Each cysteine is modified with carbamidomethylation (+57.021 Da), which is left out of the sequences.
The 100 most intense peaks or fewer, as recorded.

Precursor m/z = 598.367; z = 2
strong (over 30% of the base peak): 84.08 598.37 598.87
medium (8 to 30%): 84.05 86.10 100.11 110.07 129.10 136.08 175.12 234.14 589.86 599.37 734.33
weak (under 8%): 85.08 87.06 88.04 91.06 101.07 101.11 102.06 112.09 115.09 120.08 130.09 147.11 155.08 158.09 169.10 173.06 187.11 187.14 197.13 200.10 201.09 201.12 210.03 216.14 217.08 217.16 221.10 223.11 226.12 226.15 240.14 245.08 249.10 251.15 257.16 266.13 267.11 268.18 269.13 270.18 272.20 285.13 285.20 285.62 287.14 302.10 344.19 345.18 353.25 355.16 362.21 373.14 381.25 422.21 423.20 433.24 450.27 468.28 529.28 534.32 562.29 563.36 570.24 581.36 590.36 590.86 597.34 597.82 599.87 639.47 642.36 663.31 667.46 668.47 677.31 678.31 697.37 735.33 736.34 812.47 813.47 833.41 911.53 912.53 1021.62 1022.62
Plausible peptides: {"KRVGLLPQER": "99%"}
Modifications: none | Calculated monoisotopic mass: 1194.7197 Da | Bonds covered: 6 of 9 | Precursor neutral mass: 1194.719 Da
Assigned peaks: 175.12: y1; 529.28: y4; 642.36: y5; 812.47: y7; 911.53: y8; 534.32: y9^2; 285.20: b2; 667.46: b6; 1021.62: b9; 158.09: y1-NH3; 287.14: y2-NH3; 268.18: b2-NH3; 101.11: a1; 639.47: a6; 589.86: precursor-NH3^2; 598.37: precursor^2; 270.18: int. VGL; 355.16: int. PQE; 381.25: int. GLLP; 84.05: Imm-E-H2O; 84.08: Imm-K-NH3; 86.10: Imm-L/I; 101.07: Imm-Q; 102.06: Imm-E; 112.09: Imm-R-NH3; 85.08: Imm-K-NH3 13C; 590.36: precursor-NH3^2 13C; 590.86: precursor-NH3^2 13C2; 598.87: precursor^2 13C; 599.37: precursor^2 13C2; 668.47: b6 13C; 813.47: y7 13C; 912.53: y8 13C; 1022.62: b9 13C

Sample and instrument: Proteolytic enzyme: trypsin. Instrument: Q Exactive HF, HCD.